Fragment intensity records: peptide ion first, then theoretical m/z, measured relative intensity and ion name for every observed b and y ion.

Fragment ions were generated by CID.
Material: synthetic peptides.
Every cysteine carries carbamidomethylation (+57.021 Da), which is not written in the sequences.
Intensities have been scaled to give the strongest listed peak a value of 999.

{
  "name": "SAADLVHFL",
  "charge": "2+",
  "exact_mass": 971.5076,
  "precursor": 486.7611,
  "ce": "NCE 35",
  "msms": [[885.483, 12, "y8"], [841.420, 88, "b8"], [814.446, 999, "y7"], [743.409, 413, "y6"], [694.352, 138, "b7"], [628.382, 287, "y5"], [557.293, 246, "b6"], [515.298, 668, "y4"], [458.225, 412, "b5"], [443.245, 32, "y8^2"], [421.214, 65, "b8^2"], [416.229, 510, "y3"], [407.727, 210, "y7^2"], [372.208, 4, "y6^2"], [347.680, 8, "b7^2"], [345.140, 162, "b4"], [314.694, 8, "y5^2"], [279.170, 111, "y2"], [258.152, 9, "y4^2"], [230.114, 137, "b3"], [159.076, 253, "b2"]]
}

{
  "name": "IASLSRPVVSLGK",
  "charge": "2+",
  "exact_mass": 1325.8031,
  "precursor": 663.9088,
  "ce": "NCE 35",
  "msms": [[1213.726, 70, "y12"], [1180.705, 560, "b12"], [1142.689, 305, "y11"], [1123.683, 903, "b11"], [1055.657, 78, "y10"], [1010.599, 551, "b10"], [942.573, 354, "y9"], [923.567, 999, "b9"], [855.541, 116, "y8"], [824.499, 333, "b8"], [725.430, 13, "b7"], [699.440, 399, "y7"], [628.378, 467, "b6"], [607.367, 364, "y12^2"], [602.387, 43, "y6"], [590.856, 124, "b12^2"], [571.848, 860, "y11^2"], [562.345, 12, "b11^2"], [528.332, 118, "y10^2"], [505.803, 77, "b10^2"], [503.319, 228, "y5"], [472.277, 120, "b5"], [462.287, 39, "b9^2"], [428.274, 17, "y8^2"], [412.753, 21, "b8^2"], [404.250, 537, "y4"], [385.245, 60, "b4"], [363.219, 14, "b7^2"], [350.224, 6, "y7^2"], [317.218, 193, "y3"], [301.697, 5, "y6^2"], [272.160, 71, "b3"], [204.134, 248, "y2"]]
}

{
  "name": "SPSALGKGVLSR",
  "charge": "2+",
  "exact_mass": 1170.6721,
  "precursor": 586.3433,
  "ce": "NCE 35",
  "msms": [[1084.647, 1, "y11"], [997.568, 38, "b11"], [987.595, 139, "y10"], [910.536, 58, "b10"], [900.562, 161, "y9"], [829.525, 351, "y8"], [797.452, 67, "b9"], [716.441, 999, "y7"], [698.383, 42, "b8"], [659.420, 196, "y6"], [641.362, 119, "b7"], [542.827, 176, "y11^2"], [531.325, 588, "y5"], [513.267, 62, "b6"], [499.287, 19, "b11^2"], [494.301, 343, "y10^2"], [474.303, 61, "y4"], [456.245, 206, "b5"], [450.785, 88, "y9^2"], [415.266, 48, "y8^2"], [399.229, 7, "b9^2"], [375.235, 109, "y3"], [358.724, 24, "y7^2"], [343.161, 102, "b4"], [330.214, 6, "y6^2"], [321.184, 2, "b7^2"], [272.124, 36, "b3"], [262.151, 57, "y2"], [185.092, 44, "b2"], [175.119, 20, "y1"]]
}

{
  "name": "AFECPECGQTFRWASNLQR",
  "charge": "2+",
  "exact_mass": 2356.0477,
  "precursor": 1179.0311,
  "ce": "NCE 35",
  "msms": [[1849.876, 7, "y15"], [1827.758, 17, "b15"], [1740.726, 51, "b14"], [1669.689, 64, "b13"], [1623.781, 12, "y13"], [1483.609, 114, "b12"], [1463.750, 27, "y12"], [1406.729, 9, "y11"], [1327.508, 5, "b11"], [1278.670, 6, "y10"], [1143.513, 140, "y18^2"], [1079.392, 37, "b9"], [1069.978, 64, "y17^2"], [1030.554, 8, "y8"], [1005.457, 999, "y16^2"], [971.404, 5, "b16^2"], [951.333, 47, "b8"], [925.442, 278, "y15^2"], [894.312, 14, "b7"], [876.915, 46, "y14^2"], [874.453, 220, "y7"], [870.867, 21, "b14^2"], [835.348, 10, "b13^2"], [812.394, 584, "y13^2"], [742.308, 3, "b12^2"], [734.281, 10, "b6"], [732.379, 74, "y12^2"], [703.868, 15, "y11^2"], [688.374, 115, "y6"], [617.337, 89, "y5"], [589.315, 2, "y9^2"], [530.305, 22, "y4"], [508.186, 17, "b4"], [416.262, 24, "y3"]]
}

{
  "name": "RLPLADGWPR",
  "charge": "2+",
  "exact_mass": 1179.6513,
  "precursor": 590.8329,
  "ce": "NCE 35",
  "msms": [[1024.557, 84, "y9"], [1006.547, 20, "b9"], [911.473, 122, "y8"], [909.494, 141, "b8"], [814.421, 8, "y7"], [723.415, 27, "b7"], [701.337, 16, "y6"], [666.393, 937, "b6"], [630.299, 28, "y5"], [551.366, 30, "b5"], [515.273, 999, "y4"], [512.782, 7, "y9^2"], [480.329, 12, "b4"], [458.251, 14, "y3"], [456.240, 29, "y8^2"], [455.251, 4, "b8^2"], [407.714, 3, "y7^2"], [367.245, 5, "b3"], [362.211, 3, "b7^2"], [351.172, 1, "y6^2"], [333.700, 2, "b6^2"], [315.653, 1, "y5^2"], [276.187, 1, "b5^2"], [272.172, 25, "y2"], [270.192, 20, "b2"], [175.119, 12, "y1"]]
}

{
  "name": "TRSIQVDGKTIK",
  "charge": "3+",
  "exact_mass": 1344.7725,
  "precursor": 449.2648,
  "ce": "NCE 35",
  "msms": [[1088.631, 1, "y10"], [1086.590, 1, "b10"], [985.543, 18, "b9"], [888.515, 11, "y8"], [857.448, 28, "b8"], [800.426, 237, "b7"], [760.456, 425, "y7"], [685.399, 170, "b6"], [661.388, 810, "y6"], [622.870, 47, "y11^2"], [600.341, 277, "b11^2"], [586.331, 999, "b5"], [546.361, 490, "y5"], [544.819, 121, "y10^2"], [543.799, 175, "b10^2"], [501.303, 38, "y9^2"], [493.275, 61, "b9^2"], [489.340, 49, "y4"], [458.272, 542, "b4"], [444.761, 3, "y8^2"], [429.227, 155, "b8^2"], [400.717, 133, "b7^2"], [380.732, 156, "y7^2"], [361.245, 146, "y3"], [345.188, 117, "b3"], [343.203, 129, "b6^2"], [331.198, 248, "y6^2"], [293.669, 372, "b5^2"], [273.684, 601, "y5^2"], [260.197, 34, "y2"], [258.156, 70, "b2"], [245.173, 20, "y4^2"], [229.640, 27, "b4^2"], [181.126, 8, "y3^2"], [173.098, 60, "b3^2"], [147.113, 132, "y1"]]
}